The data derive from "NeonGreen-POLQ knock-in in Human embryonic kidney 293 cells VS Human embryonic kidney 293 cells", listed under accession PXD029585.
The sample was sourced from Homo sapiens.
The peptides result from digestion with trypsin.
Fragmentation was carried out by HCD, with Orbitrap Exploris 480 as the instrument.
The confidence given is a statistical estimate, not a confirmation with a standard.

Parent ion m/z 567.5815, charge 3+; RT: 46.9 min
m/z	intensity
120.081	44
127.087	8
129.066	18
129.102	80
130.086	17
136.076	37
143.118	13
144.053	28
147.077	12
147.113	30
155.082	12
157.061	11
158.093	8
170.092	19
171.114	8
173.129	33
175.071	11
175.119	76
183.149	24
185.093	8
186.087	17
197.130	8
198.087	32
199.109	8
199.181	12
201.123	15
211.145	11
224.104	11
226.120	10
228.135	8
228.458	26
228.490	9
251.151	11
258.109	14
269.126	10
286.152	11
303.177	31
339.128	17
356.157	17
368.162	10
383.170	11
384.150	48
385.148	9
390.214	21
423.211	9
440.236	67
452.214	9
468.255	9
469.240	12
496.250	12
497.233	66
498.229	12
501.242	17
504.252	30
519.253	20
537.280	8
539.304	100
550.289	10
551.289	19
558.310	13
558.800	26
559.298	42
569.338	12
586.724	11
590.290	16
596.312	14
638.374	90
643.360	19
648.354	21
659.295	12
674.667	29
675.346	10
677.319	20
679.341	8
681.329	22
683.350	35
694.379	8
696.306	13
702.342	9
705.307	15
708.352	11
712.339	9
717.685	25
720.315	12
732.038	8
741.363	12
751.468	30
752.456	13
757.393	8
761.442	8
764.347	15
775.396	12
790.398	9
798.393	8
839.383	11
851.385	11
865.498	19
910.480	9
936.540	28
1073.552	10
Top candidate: AGYDGESIGNCPFSQR
Confidence: fairly confident
Elemental formula: C71H105N21O26S
Monoisotopic mass: 1699.7260 Da
Mass error: -2.0 ppm
Intensity explained: 15%
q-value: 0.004
Protein's organism: Homo sapiens
Precursor neutral mass: 1699.723 Da
Residues whose order the peaks leave open: A1-G2, D4-G9, N10-P12
Fragment annotation: y1 (175.119), y2 (303.177), y3 (390.214), y4 (537.280), y7 (851.385), y13 2+ (705.307), b2 (129.066), y1-NH3 (158.093), y2-NH3 (286.152), y6-NH3 (720.315), y13-H2O 2+ (696.306), imm. F (120.081), imm. Y (136.076)